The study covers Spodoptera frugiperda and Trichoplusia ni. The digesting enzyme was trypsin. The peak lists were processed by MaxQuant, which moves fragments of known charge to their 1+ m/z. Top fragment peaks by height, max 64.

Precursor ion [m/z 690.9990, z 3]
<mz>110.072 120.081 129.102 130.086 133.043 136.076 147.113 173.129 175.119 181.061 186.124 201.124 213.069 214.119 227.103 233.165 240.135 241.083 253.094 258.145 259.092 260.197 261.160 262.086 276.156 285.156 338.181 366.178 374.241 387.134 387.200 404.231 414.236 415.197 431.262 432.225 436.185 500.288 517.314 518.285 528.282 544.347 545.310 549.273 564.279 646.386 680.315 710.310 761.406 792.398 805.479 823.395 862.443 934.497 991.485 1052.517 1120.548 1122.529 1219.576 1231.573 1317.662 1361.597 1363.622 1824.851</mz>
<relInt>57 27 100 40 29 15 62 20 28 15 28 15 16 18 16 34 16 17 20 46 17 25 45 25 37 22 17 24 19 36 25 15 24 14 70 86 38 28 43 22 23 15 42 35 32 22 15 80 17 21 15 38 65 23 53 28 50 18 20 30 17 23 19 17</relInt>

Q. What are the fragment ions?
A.
129.102  y1-H2O
710.310  b6
862.443  y7
147.113  y1
110.072  imm(H)
991.485  y8
1120.548  y9
258.145  y2-H2O
130.086  y1-NH3
823.395  b7
276.156  y2
1231.573  y10-NH3
366.178  b3
646.386  y5
518.285  y4
338.181  a3
1824.851  y15-H2O
761.406  y6
201.124  a2

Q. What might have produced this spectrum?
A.
1) LDHTNELQEETDKLEEK, 99%

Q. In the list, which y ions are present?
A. y1, y2, y4, y5, y6, y7, y8 and y9.

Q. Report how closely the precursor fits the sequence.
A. The calculated m/z is 690.9990, so the error is -0.1 ppm.

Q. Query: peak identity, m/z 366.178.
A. The ion b3 accounts for m/z 366.178: the first 3 residues (LDH), charge 1+.